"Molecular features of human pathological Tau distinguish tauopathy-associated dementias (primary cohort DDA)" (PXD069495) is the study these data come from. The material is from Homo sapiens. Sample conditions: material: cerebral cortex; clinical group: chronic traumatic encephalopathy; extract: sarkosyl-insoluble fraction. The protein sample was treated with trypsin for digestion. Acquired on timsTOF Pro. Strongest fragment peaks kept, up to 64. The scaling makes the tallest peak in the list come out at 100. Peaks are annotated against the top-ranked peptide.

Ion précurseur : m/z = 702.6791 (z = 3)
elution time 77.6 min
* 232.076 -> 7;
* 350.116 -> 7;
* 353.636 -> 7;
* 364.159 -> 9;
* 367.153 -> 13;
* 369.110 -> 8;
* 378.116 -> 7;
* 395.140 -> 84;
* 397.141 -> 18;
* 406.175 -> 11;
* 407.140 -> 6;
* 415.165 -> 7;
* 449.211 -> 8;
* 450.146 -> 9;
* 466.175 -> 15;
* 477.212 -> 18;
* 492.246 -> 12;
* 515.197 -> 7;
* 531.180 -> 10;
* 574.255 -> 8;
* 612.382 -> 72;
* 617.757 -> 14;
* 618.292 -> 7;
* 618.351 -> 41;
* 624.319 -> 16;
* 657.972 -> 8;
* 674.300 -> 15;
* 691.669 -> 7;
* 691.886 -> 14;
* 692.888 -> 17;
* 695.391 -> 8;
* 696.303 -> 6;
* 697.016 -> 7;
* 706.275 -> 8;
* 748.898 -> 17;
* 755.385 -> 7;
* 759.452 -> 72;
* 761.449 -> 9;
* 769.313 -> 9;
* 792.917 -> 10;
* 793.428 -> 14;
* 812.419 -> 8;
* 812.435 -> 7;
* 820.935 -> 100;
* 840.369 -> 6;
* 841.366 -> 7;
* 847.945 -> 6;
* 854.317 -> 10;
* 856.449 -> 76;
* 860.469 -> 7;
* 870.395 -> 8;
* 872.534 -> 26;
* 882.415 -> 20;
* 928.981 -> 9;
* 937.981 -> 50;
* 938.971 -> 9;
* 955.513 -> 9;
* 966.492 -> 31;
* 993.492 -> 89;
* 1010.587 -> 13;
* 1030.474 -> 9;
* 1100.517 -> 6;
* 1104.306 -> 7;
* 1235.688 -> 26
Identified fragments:
b2: 232.08
int(PEH): 364.16
b3: 395.14
int(GSNF): 406.18
b4: 466.18
y6: 612.38
b11^2: 617.76
y11^2: 618.35
int(PEHIF): 624.32
b12^2: 674.30
y12^2: 691.89
parent-NH3^3: 697.02
y13^2: 748.90
y7: 759.45
y15-NH3^2: 812.42
y15^2: 820.94
y16-NH3^2: 847.95
b8-NH3: 854.32
y16^2: 856.45
y8: 872.53
y17-H2O^2: 928.98
y17^2: 937.98
y18^2: 966.49
y11: 1235.69
Peptide: C[Propionamide]GYAGSNFPEHIFPALVGR
Probability correct: 0.99
PTMs: propionamide on C1
Molecular formula: C96H140N26O26S
Monoisotopic mass: 2105.0153 Da
Backbone bonds with an ion: 10 of 18
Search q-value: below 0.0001
Protein match: Actin-related protein 2 (ACTR2, P61160)
Location: 20-38
Measured neutral mass: 2105.015 Da
Residues whose order the peaks leave open: G5-S6, P9-H11, P14-R19